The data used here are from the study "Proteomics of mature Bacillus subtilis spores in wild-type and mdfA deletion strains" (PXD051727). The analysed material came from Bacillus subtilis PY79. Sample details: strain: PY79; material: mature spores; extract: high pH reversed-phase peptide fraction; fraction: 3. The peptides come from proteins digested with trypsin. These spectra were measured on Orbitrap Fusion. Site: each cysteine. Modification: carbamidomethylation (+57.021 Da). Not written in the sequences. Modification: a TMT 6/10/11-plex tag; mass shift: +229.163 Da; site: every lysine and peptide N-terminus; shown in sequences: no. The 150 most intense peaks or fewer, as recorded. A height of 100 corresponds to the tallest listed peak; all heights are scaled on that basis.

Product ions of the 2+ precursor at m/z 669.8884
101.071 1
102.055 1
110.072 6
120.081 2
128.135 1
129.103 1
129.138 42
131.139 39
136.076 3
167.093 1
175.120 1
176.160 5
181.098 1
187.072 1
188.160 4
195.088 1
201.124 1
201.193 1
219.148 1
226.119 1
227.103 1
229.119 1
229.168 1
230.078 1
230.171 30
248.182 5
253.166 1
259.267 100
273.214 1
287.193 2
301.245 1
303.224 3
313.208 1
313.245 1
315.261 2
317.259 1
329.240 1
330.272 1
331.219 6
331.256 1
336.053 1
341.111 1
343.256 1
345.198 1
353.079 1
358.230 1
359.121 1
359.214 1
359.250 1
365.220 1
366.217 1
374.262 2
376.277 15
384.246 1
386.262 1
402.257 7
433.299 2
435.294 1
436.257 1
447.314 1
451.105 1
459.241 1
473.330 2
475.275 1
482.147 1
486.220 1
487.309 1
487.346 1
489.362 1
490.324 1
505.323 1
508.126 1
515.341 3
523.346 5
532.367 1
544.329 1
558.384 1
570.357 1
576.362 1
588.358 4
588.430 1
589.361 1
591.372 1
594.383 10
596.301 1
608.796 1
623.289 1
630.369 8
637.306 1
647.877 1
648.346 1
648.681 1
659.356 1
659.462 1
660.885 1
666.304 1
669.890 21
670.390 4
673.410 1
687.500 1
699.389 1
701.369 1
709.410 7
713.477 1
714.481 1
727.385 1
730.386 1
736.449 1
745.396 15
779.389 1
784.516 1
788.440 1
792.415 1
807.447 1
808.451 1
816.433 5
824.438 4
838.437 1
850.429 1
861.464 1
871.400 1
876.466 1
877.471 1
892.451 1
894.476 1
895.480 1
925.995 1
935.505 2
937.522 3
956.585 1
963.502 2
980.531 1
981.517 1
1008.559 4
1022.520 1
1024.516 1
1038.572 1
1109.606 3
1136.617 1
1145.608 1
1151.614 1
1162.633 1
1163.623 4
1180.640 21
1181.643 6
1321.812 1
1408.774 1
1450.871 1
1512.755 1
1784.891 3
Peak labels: 120.081 is imm F | 128.135 is reporter | 129.138 is reporter | 131.139 is reporter | 230.171 is whole tag | 303.224 is a1+ | 331.219 is b1+ | 359.250 is y1-NH3+ | 374.262 is a2+ | 376.277 is y1+ | 384.246 is b2-H2O+ | 402.257 is b2+ | 487.346 is a3+ | 515.341 is b3+ | 523.346 is y2+ | 594.383 is y3+ | 630.369 is b4+ | 660.885 is precursor-H2O++ | 669.890 is precursor++ | 670.390 is precursor++ iso1 | 709.410 is y4+ | 727.385 is b5-H2O+ | 745.396 is b5+ | 788.440 is a6+ | 816.433 is b6+ | 824.438 is y5+ | 935.505 is a7+ | 937.522 is y6+ | 963.502 is b7+ | 1008.559 is y7+
Possible identities:
1) TALDDAFK, probability 99%
Mods: only the fixed ones
Chemical formula: C55[13C]8H101N11[15N]2O18
Cleavages seen: 7 of 7
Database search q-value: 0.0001
Protein: Trigger factor (tig, P80698)
Order taken from the database: none